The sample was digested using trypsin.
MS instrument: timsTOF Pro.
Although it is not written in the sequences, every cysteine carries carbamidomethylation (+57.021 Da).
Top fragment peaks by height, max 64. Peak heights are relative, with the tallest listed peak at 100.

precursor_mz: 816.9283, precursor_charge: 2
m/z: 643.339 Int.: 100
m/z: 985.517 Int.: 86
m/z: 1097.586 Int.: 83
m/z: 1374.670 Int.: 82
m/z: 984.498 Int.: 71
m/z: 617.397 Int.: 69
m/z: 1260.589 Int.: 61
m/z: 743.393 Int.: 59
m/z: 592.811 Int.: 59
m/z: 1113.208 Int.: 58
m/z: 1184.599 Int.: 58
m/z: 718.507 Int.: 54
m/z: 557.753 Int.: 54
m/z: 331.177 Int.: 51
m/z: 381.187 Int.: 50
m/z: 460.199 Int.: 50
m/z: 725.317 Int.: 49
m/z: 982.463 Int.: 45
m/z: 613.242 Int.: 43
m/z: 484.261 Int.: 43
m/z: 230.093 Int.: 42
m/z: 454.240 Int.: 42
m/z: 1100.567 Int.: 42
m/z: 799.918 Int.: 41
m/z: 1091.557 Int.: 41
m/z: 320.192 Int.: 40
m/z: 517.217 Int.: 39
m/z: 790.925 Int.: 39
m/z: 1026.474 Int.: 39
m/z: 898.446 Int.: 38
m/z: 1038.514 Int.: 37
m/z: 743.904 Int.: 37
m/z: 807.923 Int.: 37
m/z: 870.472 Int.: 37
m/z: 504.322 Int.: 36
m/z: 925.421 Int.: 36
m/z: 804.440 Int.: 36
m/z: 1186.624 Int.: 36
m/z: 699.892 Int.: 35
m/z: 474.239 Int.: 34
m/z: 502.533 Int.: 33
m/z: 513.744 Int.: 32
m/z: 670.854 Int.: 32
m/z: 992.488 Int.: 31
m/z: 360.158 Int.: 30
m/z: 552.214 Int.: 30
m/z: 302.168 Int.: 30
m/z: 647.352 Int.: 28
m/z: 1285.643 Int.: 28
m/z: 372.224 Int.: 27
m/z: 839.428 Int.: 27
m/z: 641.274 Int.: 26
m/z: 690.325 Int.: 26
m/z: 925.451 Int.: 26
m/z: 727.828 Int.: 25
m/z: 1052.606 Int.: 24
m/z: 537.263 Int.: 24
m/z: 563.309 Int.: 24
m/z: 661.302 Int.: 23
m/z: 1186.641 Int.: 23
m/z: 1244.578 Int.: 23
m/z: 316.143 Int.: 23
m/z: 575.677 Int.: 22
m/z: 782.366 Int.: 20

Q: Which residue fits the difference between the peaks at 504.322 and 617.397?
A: The two peaks differ by 113.075; this matches leucine or isoleucine (L/I), residue mass 113.084.

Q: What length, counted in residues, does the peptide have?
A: Length: 14 residues.

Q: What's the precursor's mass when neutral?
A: 1631.842 Da, obtained as 2 × (m/z − 1.00728).

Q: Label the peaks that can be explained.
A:
ion	m/z
y4	504.322
y5 +L	617.397
y8 +DHD	984.498
y9 +I	1097.586
y10 +S	1184.599
y10²⁺	592.811
y11 +T	1285.643
y11²⁺	643.339
y12²⁺ +I	699.892
y13²⁺ +S	743.393
b11	1260.589
a3	320.192
precursor-H2O²⁺	807.923
internal-SIT	302.168
internal-DLM	360.158

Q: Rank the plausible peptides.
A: FSITSIDHDLMLIK [99%]